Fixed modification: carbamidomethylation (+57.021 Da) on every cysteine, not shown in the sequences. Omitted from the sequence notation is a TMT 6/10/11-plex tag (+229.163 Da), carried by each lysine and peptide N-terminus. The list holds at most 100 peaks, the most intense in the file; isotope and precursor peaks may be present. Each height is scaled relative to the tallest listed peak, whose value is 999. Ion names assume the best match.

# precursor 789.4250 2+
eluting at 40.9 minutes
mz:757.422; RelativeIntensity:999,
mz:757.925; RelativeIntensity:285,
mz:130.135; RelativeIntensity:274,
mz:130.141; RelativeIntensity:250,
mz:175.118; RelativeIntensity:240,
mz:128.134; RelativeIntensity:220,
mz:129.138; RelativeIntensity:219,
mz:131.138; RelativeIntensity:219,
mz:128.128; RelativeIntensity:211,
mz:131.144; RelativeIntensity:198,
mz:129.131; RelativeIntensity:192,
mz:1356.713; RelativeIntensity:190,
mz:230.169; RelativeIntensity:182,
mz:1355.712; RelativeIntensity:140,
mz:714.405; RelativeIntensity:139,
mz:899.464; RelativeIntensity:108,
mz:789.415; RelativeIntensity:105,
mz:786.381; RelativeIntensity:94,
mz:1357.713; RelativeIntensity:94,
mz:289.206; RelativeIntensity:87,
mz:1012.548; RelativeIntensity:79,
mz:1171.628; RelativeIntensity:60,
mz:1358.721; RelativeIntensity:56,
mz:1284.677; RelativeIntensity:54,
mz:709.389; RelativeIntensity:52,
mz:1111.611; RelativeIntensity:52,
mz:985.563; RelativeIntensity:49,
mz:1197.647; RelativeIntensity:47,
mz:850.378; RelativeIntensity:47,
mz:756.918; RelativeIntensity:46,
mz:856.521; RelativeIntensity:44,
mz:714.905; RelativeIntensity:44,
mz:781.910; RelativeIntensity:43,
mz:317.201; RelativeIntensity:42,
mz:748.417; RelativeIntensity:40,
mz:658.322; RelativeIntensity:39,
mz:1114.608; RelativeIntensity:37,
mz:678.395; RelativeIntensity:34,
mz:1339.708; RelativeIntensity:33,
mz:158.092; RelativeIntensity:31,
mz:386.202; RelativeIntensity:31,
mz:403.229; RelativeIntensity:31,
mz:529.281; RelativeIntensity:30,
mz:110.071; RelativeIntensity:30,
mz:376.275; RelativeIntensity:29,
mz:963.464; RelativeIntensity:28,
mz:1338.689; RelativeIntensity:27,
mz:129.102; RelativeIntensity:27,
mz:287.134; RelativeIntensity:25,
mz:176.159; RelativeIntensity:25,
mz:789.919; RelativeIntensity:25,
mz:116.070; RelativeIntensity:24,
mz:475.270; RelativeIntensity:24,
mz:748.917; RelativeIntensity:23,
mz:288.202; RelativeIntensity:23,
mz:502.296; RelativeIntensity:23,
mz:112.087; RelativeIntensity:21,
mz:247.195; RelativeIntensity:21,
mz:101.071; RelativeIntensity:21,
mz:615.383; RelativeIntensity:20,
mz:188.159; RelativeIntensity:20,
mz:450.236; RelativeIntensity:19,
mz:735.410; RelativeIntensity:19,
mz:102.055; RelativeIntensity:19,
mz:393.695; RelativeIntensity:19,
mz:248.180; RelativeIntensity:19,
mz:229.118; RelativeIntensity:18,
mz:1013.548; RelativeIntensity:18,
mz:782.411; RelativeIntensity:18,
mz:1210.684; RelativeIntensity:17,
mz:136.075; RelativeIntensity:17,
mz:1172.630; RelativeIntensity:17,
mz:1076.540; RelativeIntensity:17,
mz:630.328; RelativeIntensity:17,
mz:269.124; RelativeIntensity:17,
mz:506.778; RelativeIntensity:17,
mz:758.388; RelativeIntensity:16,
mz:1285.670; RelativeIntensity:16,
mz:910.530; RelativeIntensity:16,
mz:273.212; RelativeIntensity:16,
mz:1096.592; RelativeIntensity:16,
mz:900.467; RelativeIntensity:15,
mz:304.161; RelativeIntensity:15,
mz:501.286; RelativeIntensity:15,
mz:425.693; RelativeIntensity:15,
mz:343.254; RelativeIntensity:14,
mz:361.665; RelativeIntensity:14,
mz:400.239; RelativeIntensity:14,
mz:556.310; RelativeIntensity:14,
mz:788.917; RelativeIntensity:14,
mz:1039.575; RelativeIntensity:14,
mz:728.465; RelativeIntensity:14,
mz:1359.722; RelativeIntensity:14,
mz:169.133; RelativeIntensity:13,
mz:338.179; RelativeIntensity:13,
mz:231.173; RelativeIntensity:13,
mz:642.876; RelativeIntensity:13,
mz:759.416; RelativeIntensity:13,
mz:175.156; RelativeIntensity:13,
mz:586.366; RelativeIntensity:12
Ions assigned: 101.071 [immonium Q], 102.055 [immonium E], 112.087 [immonium R-NH3], 128.128 [tag reporter], 128.134 [tag reporter], 129.131 [tag reporter], 129.138 [tag reporter], 130.135 [tag reporter], 130.141 [tag reporter], 131.138 [tag reporter], 131.144 [tag reporter], 158.092 [y1-NH3], 175.118 [y1], 230.169 [cleaved tag], 231.173 [cleaved tag 13C], 287.134 [y2-NH3], 289.206 [a1], 304.161 [y2], 317.201 [b1], 386.202 [y3-NH3], 400.239 [b2-CH4SO], 403.229 [y3], 502.296 [y4], 529.281 [b3-CH4SO], 615.383 [y5], 658.322 [b4-CH4SO], 728.465 [y6], 757.422 [prec-CH4SO++], 757.925 [prec-CH4SO++ 13C], 786.381 [b5-CH4SO], 850.378 [b5], 856.521 [y7], 899.464 [b6-CH4SO], 900.467 [b6-CH4SO 13C], 963.464 [b6], 985.563 [y8], 1012.548 [b7-CH4SO], 1013.548 [b7-CH4SO 13C], 1076.540 [b7], 1096.592 [y9-H2O], 1111.611 [b8-CH4SO], 1114.608 [y9], 1197.647 [y10-CH4SO], 1210.684 [b9-CH4SO]
Candidate: SM[+15.9949]EEQLLVVER [0.99]
Modifications: oxidation on M2
Formula: C64[13C]4H117N16[15N]O23S
Theoretical neutral mass: 1576.8333 Da
Precursor error: +1.3 ppm
Share of listed intensity explained: 71%
Cleavages seen: 10 of 10
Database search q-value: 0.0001
Protein: Nucleolar protein 14 (NOP14, P78316)
Position in protein: 443-453
Species: Homo sapiens

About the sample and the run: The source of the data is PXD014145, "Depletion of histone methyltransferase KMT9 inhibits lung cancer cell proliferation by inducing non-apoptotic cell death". The biological source of the sample is Homo sapiens. Conditions of this sample: strain: A549; material: cells; time: 3 days after transfection; medium: DMEM with 10% fetal calf serum; mixed conditions: siControl and siKMT9alpha knock-down, 4 replicates each. Proteins were subjected to digestion with trypsin. Instrument: Q Exactive; fragmentation: HCD.